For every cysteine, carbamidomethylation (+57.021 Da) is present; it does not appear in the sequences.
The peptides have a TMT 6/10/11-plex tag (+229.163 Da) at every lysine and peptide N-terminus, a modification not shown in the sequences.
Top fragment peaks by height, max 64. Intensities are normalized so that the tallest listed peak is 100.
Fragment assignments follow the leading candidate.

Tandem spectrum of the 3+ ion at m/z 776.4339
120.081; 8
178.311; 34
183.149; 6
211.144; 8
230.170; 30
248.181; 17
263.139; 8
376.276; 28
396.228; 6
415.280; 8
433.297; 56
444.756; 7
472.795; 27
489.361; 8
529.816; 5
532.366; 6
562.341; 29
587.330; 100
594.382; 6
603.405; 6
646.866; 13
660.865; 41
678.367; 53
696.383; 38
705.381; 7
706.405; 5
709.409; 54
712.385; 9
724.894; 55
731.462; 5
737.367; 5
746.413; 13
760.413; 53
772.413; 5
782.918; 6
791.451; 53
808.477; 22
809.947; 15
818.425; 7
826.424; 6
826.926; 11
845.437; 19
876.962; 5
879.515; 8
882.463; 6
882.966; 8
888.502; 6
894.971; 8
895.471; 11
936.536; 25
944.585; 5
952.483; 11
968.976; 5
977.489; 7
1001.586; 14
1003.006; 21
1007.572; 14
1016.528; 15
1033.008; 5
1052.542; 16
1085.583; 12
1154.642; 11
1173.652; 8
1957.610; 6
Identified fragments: 376.276 y1, 433.297 y2, 562.341 y3, 709.409 y4, 808.477 y5, 879.515 y6, 936.536 y7, 1007.572 y8, 1154.642 y9, 415.280 b3^2+, 944.585 b4, 472.795 b4^2+, 529.816 b5^2+, 1173.652 b6, 587.330 b6^2+, 660.865 b7^2+, 696.383 b8^2+, 724.894 b9^2+, 760.413 b10^2+, 809.947 b11^2+, 791.451 y5-17, 396.228 y5-17^2+, 120.081 F immonium, 230.170 cleaved tag
Matches:
1. KLEN(deam)NDFAGAVFEGK (0.99)
Modifications: deamidation on N4
Monoisotopic mass: 2326.2777 Da
Intensity explained: 62%
Backbone bonds with an ion: 12 of 14
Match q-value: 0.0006
Order not fixed by the main ion series: K1-E3

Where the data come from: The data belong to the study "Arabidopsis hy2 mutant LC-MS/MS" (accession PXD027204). Source species: Arabidopsis thaliana. Proteins were cut into peptides with trypsin. Mass spectrometer Orbitrap Fusion Lumos, fragmentation HCD.